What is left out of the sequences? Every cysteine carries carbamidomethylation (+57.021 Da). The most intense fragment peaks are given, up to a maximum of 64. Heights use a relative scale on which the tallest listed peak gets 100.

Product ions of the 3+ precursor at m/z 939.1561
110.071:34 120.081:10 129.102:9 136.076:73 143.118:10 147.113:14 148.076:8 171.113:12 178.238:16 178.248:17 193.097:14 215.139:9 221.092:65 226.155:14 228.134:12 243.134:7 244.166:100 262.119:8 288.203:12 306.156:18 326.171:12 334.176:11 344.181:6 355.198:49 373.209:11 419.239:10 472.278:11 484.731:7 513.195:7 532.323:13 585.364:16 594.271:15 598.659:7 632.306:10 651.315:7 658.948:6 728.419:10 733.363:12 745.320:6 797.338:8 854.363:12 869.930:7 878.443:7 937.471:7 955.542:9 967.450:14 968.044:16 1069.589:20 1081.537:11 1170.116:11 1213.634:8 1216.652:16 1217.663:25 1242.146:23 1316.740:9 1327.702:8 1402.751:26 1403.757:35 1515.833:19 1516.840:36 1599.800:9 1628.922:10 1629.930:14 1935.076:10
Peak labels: 110.07 is immonium H; 120.08 is immonium F; 129.10 is y1-H2O; 136.08 is immonium Y; 143.12 is GL-CO internal; 147.11 is y1; 171.11 is GL internal; 193.10 is a2; 221.09 is b2; 226.16 is y2-H2O; 228.13 is NL internal; 244.17 is y2; 262.12 is FN internal; 306.16 is PAH internal; 326.17 is VEP internal; 334.18 is b3; 355.20 is y3-H2O; 373.21 is y3; 419.24 is PAHI internal; 472.28 is y4; 532.32 is PAHII internal; 585.36 is y5; 594.27 is b12²⁺; 728.42 is y6; 955.54 is y8; 1069.59 is y9; 1216.65 is y10; 1402.75 is y12; 1403.76 is y12 isotope; 1515.83 is y13; 1599.80 is b16; 1628.92 is y14; 1629.93 is y14 isotope
Peptide: YGLGSSDTTPAHIISVFNNLE[Methyl]LVEPK [fairly high, 90%]
Modified residues: methylation on E21 | Formula: C127H199N31O41 | Theoretical neutral mass: 2814.4440 Da | Precursor error: +0.9 ppm | Source protein: Pyruvate:ferredoxin (Flavodoxin) oxidoreductase (nifJ, A0A2D3L4L9) | Residues: 364-389 | Measured neutral mass: 2814.446 Da

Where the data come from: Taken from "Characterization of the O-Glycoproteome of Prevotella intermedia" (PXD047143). The sample was taken from Prevotella intermedia ATCC 25611 = DSM 20706. Recorded for this sample: strain: ATCC 25611. The protease used was trypsin. Measured on Orbitrap Fusion Lumos (HCD).